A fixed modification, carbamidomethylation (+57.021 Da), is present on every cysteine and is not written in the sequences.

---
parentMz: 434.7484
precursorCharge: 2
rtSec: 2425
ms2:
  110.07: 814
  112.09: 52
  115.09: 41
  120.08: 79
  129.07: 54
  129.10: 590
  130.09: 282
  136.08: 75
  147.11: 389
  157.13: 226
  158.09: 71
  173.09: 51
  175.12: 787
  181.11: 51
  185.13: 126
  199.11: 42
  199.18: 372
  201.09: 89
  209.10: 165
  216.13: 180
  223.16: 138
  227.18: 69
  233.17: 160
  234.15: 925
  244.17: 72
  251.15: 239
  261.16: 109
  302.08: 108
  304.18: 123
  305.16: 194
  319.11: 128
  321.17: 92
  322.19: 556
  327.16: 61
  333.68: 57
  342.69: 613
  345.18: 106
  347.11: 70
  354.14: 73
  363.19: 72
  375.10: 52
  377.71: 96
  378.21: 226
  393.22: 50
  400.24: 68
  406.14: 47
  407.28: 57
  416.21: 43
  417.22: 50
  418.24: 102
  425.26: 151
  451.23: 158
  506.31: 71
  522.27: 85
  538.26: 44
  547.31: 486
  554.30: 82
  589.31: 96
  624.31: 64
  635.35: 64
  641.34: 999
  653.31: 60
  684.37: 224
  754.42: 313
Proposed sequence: LAHLAESK 99%
Modified residues: none; Elemental formula: C38H65N11O12; Bond coverage: 6 of 7; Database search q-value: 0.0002; From protein: 4-hydroxy-3-methylbut-2-enyl diphosphate reductase (ispH, A0A857DK34); Species: Dehalobacter restrictus; Residues whose order the peaks leave open: L4-A5
Assignments: y1 147.11; y2 234.15; y3 363.19; y5 547.31; y6 684.37; y6^2 342.69; y7^2 378.21; b2 185.13; b3 322.19; b5 506.31; b6 635.35; y1-H2O 129.10; y1-NH3 130.09; y2-H2O 216.13; y3-H2O 345.18; y4-H2O 416.21; y4-NH3^2 209.10; y6-H2O^2 333.68; b3-H2O 304.18; a2 157.13; internal AE-CO 173.09; internal AE 201.09; internal HL-CO 223.16; internal HL 251.15; internal AHLA 393.22; internal HLAE 451.23; immonium H 110.07

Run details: Sample species: Dehalobacter restrictus. The proteins had been digested by trypsin. The instrument was Orbitrap Exploris 480, and the fragmentation method was HCD.